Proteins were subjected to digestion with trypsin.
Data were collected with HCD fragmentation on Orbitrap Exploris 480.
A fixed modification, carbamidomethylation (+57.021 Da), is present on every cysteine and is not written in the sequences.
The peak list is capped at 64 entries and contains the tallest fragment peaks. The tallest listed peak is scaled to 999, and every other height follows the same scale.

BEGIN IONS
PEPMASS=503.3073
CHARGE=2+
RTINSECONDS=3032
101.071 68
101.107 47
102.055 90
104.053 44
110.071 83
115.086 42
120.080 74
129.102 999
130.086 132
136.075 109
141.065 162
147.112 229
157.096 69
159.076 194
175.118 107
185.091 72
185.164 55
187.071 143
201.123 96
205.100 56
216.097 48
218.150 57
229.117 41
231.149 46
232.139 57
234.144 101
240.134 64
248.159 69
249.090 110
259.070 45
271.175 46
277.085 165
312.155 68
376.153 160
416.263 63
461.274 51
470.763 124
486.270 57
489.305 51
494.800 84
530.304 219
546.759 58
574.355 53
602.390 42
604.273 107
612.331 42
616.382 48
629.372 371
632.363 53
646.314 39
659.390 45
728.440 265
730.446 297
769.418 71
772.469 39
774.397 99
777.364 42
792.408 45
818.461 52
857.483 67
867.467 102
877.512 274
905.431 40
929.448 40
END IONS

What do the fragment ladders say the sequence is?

With a charge of 2+, the precursor at m/z 503.3073 amounts to 1004.600 Da as a neutral molecule.

y ions in order from the C-terminus, measured from water plus a proton (19.018):
y1 147.112: +128.094 = K
y2 234.144: +87.032 = S
y4 461.274: +227.130 = a gap that could be A + R, or L/I + N, or Q + V
y5 574.355: +113.081 = L/I
y? 730.446: +156.091 = a gap that could be R, or G + V
y? 877.512: +147.066 = F
The last y ion falls 128.10 short of MH+, which corresponds to K

b ions read from the N-terminal end; the starting point is a proton (1.007):
b? 659.390: +658.383 = a gap, left open
b? 772.469: +113.079 = L/I
Gap from the last b ion to MH+ - H2O: 215.13 = a gap that could be K + S

Given the precursor mass, the b ion at 659.390 and the y ion at 461.274 break bonds that are 114.05 apart: N

What the steps support is KF<156.091>LNLSK; they leave the rest open. Leu and Ile weigh the same, so both are written L.

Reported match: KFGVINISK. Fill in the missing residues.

156.091 Da is GV, whose residues add up to 156.090.
Whole peptide: calculated 1004.602 Da, measured 1004.600.

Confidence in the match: 0.99
Fragment matches: y1+ +K at 147.112; y2+ +S at 234.144; y4+ +NI at 461.274; y5+ +I at 574.355; y7+ +GV at 730.446; y8+ +F at 877.512; b6+ at 659.390; b7+ +I at 772.469; y1-H2O+ at 129.102; y1-NH3+ at 130.086; a1+ at 101.107; Imm-F at 120.080
Another precursor seems to contribute: M[+15.9949]EVVNALGR (2+), giving y1+ at 175.118; y2+ at 232.139; b2+ at 277.085; b3+ at 376.153; y4+ at 416.263; y5+ at 530.304; y6+ at 629.372; y7+ at 728.440; y8+ at 857.483